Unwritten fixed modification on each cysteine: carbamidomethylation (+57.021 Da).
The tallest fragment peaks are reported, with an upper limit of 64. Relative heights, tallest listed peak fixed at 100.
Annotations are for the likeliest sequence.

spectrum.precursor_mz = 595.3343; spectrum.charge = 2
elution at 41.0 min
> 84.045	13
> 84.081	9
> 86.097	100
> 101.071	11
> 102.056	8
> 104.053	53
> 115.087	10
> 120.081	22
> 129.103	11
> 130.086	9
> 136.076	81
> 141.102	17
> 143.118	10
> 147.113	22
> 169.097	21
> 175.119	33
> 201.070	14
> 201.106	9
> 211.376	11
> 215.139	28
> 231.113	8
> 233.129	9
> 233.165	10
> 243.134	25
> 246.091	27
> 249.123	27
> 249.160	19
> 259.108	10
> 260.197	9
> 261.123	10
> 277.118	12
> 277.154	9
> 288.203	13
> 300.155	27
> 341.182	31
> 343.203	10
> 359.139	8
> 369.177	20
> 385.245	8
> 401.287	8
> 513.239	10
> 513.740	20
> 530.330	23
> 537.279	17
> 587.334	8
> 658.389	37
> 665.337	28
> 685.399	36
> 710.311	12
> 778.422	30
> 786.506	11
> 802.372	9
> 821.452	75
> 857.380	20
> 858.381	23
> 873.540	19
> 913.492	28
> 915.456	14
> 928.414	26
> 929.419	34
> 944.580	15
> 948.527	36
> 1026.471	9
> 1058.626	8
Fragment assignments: y1 147.113; y2 260.197; y7 786.506; y8 873.540; y9 944.580; y10 1058.626; b2 246.091; y1-18 129.103; y1-17 130.086; y7-17^2 385.245; imm Q-17 84.045; imm K-17 84.081; imm L/I 86.097; imm Q 101.071; imm M 104.053
What it could be:
* MNASAQLTLLK (confidence 99%)
Chemical formula: C51H92N14O16S
Explained intensity: 24%
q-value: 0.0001
From protein: Slr1362 protein (slr1362, P73535)
Organism: Synechocystis sp.
Measured neutral mass: 1188.654 Da

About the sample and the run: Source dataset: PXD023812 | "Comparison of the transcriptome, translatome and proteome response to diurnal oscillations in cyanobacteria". This one is from Synechocystis sp. PCC 6803 substr. GT-I. Experimental condition: strain: PCC 6803 substrain GT-I; material: cells; medium: BG-11; setting: turbidostat photobioreactor, artificial day-night light regime, 7% CO2. The proteins had been digested by trypsin. Fragmentation by HCD; spectra measured on Q Exactive HF.